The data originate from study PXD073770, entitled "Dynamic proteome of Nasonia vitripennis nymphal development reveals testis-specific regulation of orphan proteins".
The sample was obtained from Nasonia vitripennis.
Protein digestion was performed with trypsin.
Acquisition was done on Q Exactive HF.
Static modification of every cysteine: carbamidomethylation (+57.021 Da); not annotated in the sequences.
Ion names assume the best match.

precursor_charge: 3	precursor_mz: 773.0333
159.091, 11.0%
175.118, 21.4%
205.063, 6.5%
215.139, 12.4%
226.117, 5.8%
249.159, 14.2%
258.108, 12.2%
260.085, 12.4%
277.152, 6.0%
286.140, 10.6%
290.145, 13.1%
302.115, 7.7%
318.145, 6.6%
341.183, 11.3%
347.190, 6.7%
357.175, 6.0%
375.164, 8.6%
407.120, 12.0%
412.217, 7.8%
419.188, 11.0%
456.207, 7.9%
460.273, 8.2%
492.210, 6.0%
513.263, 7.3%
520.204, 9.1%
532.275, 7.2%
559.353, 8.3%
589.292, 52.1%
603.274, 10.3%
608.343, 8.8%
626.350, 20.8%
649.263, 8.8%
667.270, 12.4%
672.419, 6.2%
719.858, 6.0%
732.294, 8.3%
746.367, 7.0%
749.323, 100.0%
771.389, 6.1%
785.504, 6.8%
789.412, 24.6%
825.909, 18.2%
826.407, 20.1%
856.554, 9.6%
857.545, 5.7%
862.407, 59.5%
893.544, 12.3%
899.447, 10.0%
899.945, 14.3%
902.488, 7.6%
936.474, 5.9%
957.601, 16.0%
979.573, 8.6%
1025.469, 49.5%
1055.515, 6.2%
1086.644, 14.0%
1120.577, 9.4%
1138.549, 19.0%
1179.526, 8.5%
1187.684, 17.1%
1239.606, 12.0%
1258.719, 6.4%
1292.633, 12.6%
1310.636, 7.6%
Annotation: 175.118: y1 | 290.145: y2 | 419.188: y3 | 532.275: y4 | 589.292: y5 | 749.323: y6 | 375.164: y6²⁺ | 862.407: y7 | 1025.469: y8 | 1138.549: y9 | 1239.606: y10 | 1310.636: y11 | 719.858: y12²⁺ | 825.909: y14²⁺ | 899.447: y15²⁺ | 260.085: b3 | 407.120: b4 | 520.204: b5 | 667.270: b6 | 1179.526: b11 | 1292.633: b12 | 286.140: y5-H2O²⁺ | 732.294: y6-NH3 | 456.207: b5-CH4SO | 603.274: b6-CH4SO | 649.263: b6-H2O | 492.210: a5 | 205.063: internal GM[+15.9949] | 215.139: internal TL | 249.159: internal LY-CO | 277.152: internal LY | 318.145: internal GM[+15.9949]L | 341.183: internal PDK | 412.217: internal PDKA | 513.263: internal PDKAT | 626.350: internal PDKATL | 826.407: y14²⁺ isotope | 899.945: y15²⁺ isotope
Peptide: SDGM[+15.9949]LFPDKATLYICGIEDR (confidence 99%)
Modified residues: oxidation on M4
Molecular formula: C100H157N25O34S2
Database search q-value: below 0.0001
Precursor neutral mass: 2316.078 Da